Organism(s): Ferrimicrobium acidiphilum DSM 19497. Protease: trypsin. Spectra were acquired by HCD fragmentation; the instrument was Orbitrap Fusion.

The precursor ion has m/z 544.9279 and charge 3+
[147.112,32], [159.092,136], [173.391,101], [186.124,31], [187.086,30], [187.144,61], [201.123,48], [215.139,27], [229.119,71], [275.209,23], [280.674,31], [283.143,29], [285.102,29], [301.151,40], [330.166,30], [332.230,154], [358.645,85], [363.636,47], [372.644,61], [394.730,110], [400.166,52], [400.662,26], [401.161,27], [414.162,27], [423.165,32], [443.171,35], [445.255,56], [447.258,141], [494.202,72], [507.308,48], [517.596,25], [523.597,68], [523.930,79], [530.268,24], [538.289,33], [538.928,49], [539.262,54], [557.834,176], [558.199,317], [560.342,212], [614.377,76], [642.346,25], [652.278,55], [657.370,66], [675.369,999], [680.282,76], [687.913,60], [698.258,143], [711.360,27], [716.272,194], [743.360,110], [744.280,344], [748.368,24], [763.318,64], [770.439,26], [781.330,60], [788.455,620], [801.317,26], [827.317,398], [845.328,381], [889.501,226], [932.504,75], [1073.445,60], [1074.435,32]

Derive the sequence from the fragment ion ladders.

The 3+ precursor ion, m/z 544.9279, has neutral mass 1631.762 Da.

y ladder as read from the C-terminus, with water plus a proton (19.018) as the base:
y1 147.112: +128.094 = K
y2 275.209: +128.097 = K
y3 332.230: +57.021 = G
y4 447.258: +115.028 = D
y5 560.342: +113.084 = L/I
y6 675.369: +115.027 = D
y7 788.455: +113.086 = L/I
y8 889.501: +101.046 = T
From the end of the y ladder to the whole peptide (MH+): 743.27 = an unread stretch

b ions: N-terminus first, starting mass one proton (1.007):
b2 285.102: +284.095 = a mass that would fit H + M(+15.99)
b4 443.171: +158.069 = a mass that would fit A + S, or G + T
b5 558.199: +115.028 = D
b6 744.280: +186.081 = W
b7 845.328: +101.048 = T
b9 1073.445: +228.117 = a mass that would fit D + L/I, or E + V

Combined: <gap 284.095><gap 158.069>DWTLDLDGKK. These steps give only the mass of each gap. Read L as L or I.

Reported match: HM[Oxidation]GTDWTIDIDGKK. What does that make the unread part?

284.095: HM[Oxidation], 284.094 by calculation
158.069: GT, 158.069 by calculation
Peptide mass: 1631.761 Da (calculated).

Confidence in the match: 99%
Assigned peaks: 147.11 y1, 159.09 immonium W, 186.12 int GK, 187.14 int TI-CO, 201.12 int ID-CO, 215.14 int TI, 229.12 int ID, 275.21 y2, 280.67 y5++, 285.10 b2, 301.15 int DGK, 330.17 int TID, 332.23 y3, 363.64 b6-H2O++, 372.64 b6++, 394.73 y7++, 414.16 b7-H2O++, 423.17 b7++, 443.17 b4, 445.26 y8++, 447.26 y4, 494.20 b5-CH4SO, 523.60 parent-CH4SO+++, 523.93 parent-CH4SO+++ iso1, 538.29 y9++, 538.93 parent-H2O+++, 539.26 parent-H2O+++ iso1, 558.20 b5, 560.34 y5, 675.37 y6, 680.28 b6-CH4SO, 744.28 b6, 748.37 y13++, 770.44 y7-H2O, 781.33 b7-CH4SO, 788.46 y7, 827.32 b7-H2O, 845.33 b7, 889.50 y8, 1073.45 b9